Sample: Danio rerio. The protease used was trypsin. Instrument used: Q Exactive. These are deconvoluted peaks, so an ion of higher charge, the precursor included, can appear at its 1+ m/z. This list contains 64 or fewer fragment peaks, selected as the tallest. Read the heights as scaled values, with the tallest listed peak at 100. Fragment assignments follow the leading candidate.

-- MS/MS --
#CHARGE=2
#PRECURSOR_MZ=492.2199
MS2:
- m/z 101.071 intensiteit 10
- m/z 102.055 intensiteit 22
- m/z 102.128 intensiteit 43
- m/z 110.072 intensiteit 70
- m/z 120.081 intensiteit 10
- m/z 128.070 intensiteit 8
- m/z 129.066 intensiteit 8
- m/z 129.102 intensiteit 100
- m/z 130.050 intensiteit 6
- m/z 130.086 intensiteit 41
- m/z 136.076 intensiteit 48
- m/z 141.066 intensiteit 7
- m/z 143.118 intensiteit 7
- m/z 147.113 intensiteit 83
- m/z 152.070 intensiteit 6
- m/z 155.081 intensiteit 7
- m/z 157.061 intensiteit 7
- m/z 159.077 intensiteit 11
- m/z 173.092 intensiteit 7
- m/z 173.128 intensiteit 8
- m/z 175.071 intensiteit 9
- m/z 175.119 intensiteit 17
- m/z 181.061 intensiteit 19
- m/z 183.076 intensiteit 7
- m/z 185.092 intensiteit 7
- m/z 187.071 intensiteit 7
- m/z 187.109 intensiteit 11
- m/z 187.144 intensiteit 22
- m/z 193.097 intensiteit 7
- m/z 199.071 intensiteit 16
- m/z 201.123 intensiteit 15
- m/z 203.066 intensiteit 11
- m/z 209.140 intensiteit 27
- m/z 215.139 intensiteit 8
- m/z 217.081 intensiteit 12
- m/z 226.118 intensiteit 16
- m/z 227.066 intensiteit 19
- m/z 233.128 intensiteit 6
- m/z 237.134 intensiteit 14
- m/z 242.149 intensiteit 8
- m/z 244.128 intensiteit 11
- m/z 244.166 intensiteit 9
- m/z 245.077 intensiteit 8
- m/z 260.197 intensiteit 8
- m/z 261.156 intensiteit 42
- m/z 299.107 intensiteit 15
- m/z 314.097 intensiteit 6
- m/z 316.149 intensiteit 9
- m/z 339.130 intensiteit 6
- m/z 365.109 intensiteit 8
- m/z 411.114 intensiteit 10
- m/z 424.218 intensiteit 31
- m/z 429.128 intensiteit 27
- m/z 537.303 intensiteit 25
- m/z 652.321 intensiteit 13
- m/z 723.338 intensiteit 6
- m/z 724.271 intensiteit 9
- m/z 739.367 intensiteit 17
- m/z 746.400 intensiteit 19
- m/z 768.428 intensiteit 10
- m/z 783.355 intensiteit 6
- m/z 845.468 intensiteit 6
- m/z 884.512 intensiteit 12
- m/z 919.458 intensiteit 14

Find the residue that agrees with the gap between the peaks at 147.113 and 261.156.
A difference of 114.043 is observed; it matches asparagine (N), residue mass 114.043.

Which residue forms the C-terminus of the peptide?
K, lysine.

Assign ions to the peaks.
- 147.113: y1 +K
- 261.156: y2 +N
- 424.218: y3 +Y
- 537.303: y4 +L
- 739.367: y6 +SD
- 245.077: b2 +ED
- 129.102: y1-H2O
- 130.086: y1-NH3
- 244.128: y2-NH3
- 227.066: b2-H2O
- 314.097: b3-H2O
- 429.128: b4-H2O
- 102.055: a1
- 217.081: a2
- 316.149: internal SDL
- 136.076: immonium Y

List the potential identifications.
  EDSDLYNK | 99%

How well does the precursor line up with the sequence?
The calculated m/z comes out at 492.2195, for an error of +0.9 ppm.

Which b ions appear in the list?
b2.

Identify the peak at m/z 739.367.
The ion at m/z 739.367 is y6, corresponding to the last 6 residues (SDLYNK), charge 1+.